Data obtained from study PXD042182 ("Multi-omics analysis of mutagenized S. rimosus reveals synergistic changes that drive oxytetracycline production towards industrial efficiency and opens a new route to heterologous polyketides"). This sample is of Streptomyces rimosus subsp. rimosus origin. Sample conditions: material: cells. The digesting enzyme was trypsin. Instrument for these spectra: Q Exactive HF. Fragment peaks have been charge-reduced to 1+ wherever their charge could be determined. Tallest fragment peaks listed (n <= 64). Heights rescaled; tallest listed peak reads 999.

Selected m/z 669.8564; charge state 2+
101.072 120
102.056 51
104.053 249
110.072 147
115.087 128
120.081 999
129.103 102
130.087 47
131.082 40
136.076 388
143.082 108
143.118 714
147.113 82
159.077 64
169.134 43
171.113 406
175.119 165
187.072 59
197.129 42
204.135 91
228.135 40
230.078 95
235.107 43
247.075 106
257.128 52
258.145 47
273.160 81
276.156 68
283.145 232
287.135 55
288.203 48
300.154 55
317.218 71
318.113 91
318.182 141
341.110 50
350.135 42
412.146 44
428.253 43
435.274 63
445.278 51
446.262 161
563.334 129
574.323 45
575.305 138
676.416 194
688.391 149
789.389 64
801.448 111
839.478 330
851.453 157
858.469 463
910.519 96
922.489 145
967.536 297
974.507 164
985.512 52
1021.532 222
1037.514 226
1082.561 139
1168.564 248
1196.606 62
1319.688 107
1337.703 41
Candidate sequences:
* GLFYGGGLEQLGK, 99%
PTMs: none | Elemental formula: C62H95N15O18 | Source protein: Ammonium transporter (nrgA, A0ABY3YYB2) | Protein's organism: Streptomyces rimosus | Measured neutral mass: 1337.698 Da | Residues the ladder does not order: G1-L2, G6-L8
Ions assigned: 101.072 (imm Q), 102.056 (imm E), 120.081 (imm F), 129.103 (y1-H2O), 130.087 (y1-NH3), 136.076 (imm Y), 143.118 (a2), 147.113 (y1), 171.113 (b2), 204.135 (y2), 228.135 (internal GGL), 300.154 (internal GLE), 317.218 (y3), 318.182 (b3), 428.253 (y4-NH3), 445.278 (y4), 574.323 (y5), 801.448 (y8), 858.469 (y9), 1021.532 (y10)